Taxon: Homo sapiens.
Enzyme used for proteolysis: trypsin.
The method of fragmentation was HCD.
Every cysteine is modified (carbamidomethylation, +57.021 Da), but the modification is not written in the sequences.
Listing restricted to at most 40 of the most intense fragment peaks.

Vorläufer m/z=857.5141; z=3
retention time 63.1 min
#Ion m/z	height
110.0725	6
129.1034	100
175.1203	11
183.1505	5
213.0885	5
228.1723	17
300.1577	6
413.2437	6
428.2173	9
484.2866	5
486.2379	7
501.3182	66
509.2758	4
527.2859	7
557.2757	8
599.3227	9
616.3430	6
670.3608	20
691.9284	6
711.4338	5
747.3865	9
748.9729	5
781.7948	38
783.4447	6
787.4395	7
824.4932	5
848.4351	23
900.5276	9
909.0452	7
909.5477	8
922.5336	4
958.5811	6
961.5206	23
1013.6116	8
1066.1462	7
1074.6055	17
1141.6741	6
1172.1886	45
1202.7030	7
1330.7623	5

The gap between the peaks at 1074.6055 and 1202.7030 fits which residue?
A residue mass of 128.0950, that of lysine (K), matches the observed gap of 128.0975.

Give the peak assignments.
| m/z | ion |
|---|---|
| 175.12 | y1 |
| 501.32 | y4 |
| 616.34 | y5 |
| 747.39 | y6 |
| 848.44 | y7 |
| 961.52 | y8 |
| 1074.61 | y9 |
| 1202.70 | y10 |
| 1330.76 | y11 |
| 909.05 | y15(2+) |
| 958.58 | y16(2+) |
| 1066.15 | y18(2+) |
| 1172.19 | y20(2+) |
| 781.79 | y20(3+) |
| 824.49 | y21(3+) |
| 228.17 | b2 |
| 527.29 | b5 |
| 748.97 | b13(2+) |
| 484.29 | y4-NH3 |
| 599.32 | y5-NH3 |
| 900.53 | y15-NH3(2+) |
| 509.28 | b5-H2O |
| 213.09 | internal-PD |
| 428.22 | internal-KPDS |
| 909.55 | y15(2+) 13C |

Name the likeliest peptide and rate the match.
* VKPDSKVFLLLQKLLTMDPTKR	very high